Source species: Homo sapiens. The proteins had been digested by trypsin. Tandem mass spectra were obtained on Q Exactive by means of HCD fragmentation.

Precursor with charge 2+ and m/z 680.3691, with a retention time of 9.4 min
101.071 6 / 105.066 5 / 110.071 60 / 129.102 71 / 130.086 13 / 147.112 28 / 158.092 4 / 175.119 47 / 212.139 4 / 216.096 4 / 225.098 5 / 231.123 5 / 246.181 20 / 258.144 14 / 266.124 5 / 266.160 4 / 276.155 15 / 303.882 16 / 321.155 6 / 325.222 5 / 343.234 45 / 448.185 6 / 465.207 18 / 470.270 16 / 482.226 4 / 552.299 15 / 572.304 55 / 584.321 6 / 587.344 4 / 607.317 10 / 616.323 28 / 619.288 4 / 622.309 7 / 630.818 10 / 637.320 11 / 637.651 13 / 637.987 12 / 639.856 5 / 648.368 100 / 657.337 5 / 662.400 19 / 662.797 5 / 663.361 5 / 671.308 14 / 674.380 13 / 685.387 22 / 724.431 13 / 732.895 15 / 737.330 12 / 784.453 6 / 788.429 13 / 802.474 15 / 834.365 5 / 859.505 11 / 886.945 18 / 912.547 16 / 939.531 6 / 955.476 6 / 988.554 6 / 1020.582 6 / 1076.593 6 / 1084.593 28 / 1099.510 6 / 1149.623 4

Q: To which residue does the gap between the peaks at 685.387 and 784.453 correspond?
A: The match is valine (V): gap 99.066, residue mass 99.068.

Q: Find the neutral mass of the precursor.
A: 1358.724 Da, the result of (m/z minus 1.00728) times 2.

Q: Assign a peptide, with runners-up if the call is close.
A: KM[+15.9949]GDKVLPAQEK (very strong, 99%)

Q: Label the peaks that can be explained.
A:
101.071	immonium Q
129.102	y1-H2O
130.086	y1-NH3
147.112	y1
212.139	b2-CH4SO
258.144	y2-H2O
276.155	y2
448.185	b4
572.304	y5
584.321	y11-CH4SO++
607.317	b11++
616.323	y11++
648.368	parent-CH4SO++
657.337	b6-H2O
685.387	y6
724.431	b7-CH4SO
784.453	y7
788.429	b7
912.547	y8
1020.582	b10-CH4SO
1149.623	b11-CH4SO

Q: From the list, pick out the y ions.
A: y1, y2, y5, y6, y7, y8 and y11.

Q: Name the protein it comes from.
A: Leiomodin-1 (LMOD1, P29536), residues 561 to 572.

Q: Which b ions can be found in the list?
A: b4, b7 and b11.